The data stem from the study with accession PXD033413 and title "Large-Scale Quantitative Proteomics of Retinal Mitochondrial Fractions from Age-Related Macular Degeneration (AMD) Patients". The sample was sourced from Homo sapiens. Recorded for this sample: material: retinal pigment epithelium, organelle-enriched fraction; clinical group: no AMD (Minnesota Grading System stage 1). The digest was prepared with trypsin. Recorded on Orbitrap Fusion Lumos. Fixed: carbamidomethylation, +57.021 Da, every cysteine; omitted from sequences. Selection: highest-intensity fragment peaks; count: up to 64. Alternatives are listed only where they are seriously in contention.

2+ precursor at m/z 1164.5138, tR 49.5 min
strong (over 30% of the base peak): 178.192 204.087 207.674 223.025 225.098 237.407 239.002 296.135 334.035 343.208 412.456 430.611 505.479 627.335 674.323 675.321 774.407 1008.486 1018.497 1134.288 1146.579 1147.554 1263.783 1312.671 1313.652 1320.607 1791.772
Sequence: SHAPWEENGPQSGLYNSPSDR
Reliability: 60%
Peak identities:
b2: 225.098
b3: 296.135
y9: 1008.486
y12: 1320.607